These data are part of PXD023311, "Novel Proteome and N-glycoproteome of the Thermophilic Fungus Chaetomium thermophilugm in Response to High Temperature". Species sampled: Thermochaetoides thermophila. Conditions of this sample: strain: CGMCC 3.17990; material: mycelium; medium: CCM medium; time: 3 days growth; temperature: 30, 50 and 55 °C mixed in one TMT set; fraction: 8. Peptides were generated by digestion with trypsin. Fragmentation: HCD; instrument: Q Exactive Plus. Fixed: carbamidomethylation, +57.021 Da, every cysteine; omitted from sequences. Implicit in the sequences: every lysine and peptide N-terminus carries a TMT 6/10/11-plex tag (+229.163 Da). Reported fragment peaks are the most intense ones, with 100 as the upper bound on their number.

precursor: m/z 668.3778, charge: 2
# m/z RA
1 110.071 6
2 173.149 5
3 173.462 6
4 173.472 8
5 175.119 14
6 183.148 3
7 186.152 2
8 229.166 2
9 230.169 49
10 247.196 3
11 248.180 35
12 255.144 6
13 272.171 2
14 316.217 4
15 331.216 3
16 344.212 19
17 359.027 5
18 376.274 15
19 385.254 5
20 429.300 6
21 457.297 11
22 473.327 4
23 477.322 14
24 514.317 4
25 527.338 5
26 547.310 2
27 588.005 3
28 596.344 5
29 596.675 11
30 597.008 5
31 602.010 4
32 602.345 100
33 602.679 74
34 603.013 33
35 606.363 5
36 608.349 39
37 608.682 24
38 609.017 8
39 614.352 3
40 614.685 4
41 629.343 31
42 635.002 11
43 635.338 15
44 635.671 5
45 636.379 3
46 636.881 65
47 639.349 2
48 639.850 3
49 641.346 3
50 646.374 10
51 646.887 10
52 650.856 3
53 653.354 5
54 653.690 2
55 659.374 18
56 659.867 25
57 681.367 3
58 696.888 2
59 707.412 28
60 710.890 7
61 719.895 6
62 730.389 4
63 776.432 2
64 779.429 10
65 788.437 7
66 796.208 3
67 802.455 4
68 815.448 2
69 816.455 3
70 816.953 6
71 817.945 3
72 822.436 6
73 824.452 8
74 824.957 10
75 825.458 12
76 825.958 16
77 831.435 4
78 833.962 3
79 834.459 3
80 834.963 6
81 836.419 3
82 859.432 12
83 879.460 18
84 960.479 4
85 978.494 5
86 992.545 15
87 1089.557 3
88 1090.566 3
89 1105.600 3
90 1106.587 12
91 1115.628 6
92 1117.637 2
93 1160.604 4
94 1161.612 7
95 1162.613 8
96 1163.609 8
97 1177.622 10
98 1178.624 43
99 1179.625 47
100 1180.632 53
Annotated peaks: [(230.169, "whole tag"), (316.217, "a1"), (344.212, "b1"), (376.274, "y1"), (429.300, "a2"), (457.297, "b2"), (477.322, "y2"), (514.317, "b3"), (606.363, "y3"), (629.343, "b4"), (659.374, "prec-H2O^2+"), (659.867, "prec-NH3^2+"), (707.412, "y4"), (730.389, "b5"), (822.436, "y5"), (831.435, "a6"), (859.432, "b6"), (879.460, "y6"), (960.479, "b7"), (992.545, "y7")]
Possible identities:
* NLGDTETK, 0.99
Formula: C51[13C]8H100N12[15N]2O20 | Mass error: -2.8 ppm | Share of listed intensity explained: 24% | Cleavages seen: 7 of 7 | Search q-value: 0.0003 | Species: Chaetomium thermophilum | Observed mass: 1334.741 Da | Stretches of unproven order: none